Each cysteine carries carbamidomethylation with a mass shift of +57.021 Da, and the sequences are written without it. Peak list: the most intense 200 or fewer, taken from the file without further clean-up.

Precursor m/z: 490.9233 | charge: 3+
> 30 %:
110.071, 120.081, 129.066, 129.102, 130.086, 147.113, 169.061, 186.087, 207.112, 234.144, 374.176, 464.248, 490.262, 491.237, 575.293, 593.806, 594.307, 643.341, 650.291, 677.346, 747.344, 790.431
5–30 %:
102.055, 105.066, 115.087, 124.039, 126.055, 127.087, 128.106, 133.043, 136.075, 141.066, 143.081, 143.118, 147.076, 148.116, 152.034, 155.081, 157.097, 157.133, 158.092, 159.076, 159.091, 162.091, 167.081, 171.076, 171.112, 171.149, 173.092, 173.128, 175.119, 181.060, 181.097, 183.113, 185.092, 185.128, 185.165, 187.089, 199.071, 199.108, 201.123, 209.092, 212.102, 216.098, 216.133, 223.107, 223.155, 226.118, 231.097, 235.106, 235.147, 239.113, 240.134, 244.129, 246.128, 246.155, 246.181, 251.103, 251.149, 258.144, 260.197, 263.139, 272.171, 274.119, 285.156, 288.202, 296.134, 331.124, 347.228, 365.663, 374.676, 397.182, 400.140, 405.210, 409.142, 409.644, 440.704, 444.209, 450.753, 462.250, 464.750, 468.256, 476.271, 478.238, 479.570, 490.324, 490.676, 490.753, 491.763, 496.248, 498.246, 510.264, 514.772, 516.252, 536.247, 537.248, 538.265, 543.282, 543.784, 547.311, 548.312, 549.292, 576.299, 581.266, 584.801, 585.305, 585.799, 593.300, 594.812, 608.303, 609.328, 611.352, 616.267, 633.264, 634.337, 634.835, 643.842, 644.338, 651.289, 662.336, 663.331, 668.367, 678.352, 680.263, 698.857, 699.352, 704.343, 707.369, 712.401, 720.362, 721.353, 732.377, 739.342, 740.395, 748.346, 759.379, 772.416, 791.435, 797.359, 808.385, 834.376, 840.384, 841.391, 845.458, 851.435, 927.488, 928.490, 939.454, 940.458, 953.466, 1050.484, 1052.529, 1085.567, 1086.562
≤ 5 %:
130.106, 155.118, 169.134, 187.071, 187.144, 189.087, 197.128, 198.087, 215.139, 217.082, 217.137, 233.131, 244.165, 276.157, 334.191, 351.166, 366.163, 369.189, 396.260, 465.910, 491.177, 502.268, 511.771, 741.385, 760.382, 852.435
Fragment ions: y1 +K at 147.113, y2 +S at 234.144, y3 +I at 347.228, y6 +TND at 677.346, y7 +L at 790.431, y8 +H at 927.488, y8²⁺ at 464.248, y9²⁺ +T at 514.772, y10 +G at 1085.567, y10²⁺ at 543.282, y11²⁺ +T at 593.806, y12²⁺ +V at 643.341, y13²⁺ +Q at 707.369, b2 +GQ at 186.087, b3 +V at 285.156, y1-H2O at 129.102, y1-NH3 at 130.086, y2-H2O at 216.133, y7-H2O at 772.416, y11-H2O²⁺ at 584.801, y12-H2O²⁺ at 634.337, y13-NH3²⁺ at 698.857, b2-NH3 at 169.061, b10-H2O²⁺ at 496.248, a2 at 158.092, int(VTG-H2O) at 240.134, int(VTG) at 258.144, int(GTH) at 296.134, int(TND) at 331.124, int(TGTH) at 397.182, int(LTND) at 444.209, immonium H at 110.071, y1-H2O+i at 130.106, y1+i at 148.116, b2+i at 187.089, y2-H2O+i at 217.137, y2+i at 235.147, y8²⁺+i at 464.750, y10²⁺+i at 543.784, y11-H2O²⁺+i at 585.305, y11²⁺+i at 594.307, y11²⁺+2i at 594.812, y12-H2O²⁺+i at 634.835, y12²⁺+i at 643.842, y12²⁺+2i at 644.338, y6+i at 678.352, y13-NH3²⁺+i at 699.352, y7+i at 791.435, y8+i at 928.490, y10+i at 1086.562
Best hit: GQVTGTHLTNDISK
Match confidence: 0.99
PTMs: none | Formula: C61H103N19O23 | Calculated monoisotopic mass: 1469.7474 Da | Error: +0.4 ppm | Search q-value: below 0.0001 | Protein's organism: Mus musculus | Residues the ladder does not order: T9-D11

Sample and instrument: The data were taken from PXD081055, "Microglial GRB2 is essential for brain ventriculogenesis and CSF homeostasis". Derived from Mus musculus. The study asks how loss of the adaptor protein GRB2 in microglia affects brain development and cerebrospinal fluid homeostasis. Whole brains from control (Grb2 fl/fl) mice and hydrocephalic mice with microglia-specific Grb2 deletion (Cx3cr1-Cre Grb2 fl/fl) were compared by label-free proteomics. Sample conditions: material: whole brain; genotype: wild type (Grb2 fl/fl control). Digestion enzyme: trypsin. Instrument and fragmentation method: Q Exactive Plus, HCD.